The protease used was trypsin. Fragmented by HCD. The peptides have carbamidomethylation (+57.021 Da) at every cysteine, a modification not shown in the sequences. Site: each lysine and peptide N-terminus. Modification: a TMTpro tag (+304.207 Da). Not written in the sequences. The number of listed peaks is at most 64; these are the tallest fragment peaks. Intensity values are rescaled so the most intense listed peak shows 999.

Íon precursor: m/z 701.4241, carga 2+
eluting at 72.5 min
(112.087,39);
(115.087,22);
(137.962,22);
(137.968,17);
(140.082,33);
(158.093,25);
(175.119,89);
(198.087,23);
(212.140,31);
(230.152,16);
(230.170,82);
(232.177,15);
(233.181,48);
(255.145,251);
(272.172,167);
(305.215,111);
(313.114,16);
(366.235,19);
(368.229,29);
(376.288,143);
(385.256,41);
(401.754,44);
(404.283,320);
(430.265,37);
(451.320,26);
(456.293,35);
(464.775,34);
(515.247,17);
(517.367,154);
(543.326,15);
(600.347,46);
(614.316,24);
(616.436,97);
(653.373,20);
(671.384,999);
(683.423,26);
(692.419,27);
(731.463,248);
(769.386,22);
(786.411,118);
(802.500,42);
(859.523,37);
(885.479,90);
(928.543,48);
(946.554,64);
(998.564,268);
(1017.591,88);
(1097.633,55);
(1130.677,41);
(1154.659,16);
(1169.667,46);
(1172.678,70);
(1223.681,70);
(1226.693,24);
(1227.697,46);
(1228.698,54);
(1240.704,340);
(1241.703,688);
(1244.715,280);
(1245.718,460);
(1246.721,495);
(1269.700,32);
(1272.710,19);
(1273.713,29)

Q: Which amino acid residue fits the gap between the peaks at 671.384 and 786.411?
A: The distance between the peaks is 115.027, which fits the residue mass of aspartate (D), 115.027.

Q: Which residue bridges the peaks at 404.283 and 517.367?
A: Gap of 113.084 observed, consistent with residue mass 113.084 for leucine or isoleucine (L/I).

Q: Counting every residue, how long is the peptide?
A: Number of residues: 11.

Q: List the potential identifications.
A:
1. VLVDAGSALPR, 99%

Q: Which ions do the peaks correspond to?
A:
112.087,immonium R-NH3
158.093,y1-NH3
175.119,y1
255.145,y2-NH3
272.172,y2
305.215,cleaved tag
368.229,y3-NH3
376.288,a1
385.256,y3
404.283,b1
456.293,y4
517.367,b2
543.326,y5
600.347,y6
616.436,b3
653.373,y7-H2O
671.384,y7
692.419,p-H2O++
731.463,b4
769.386,y8-NH3
786.411,y8
802.500,b5
859.523,b6
885.479,y9
928.543,b7-H2O
946.554,b7
998.564,y10
1017.591,b8
1130.677,b9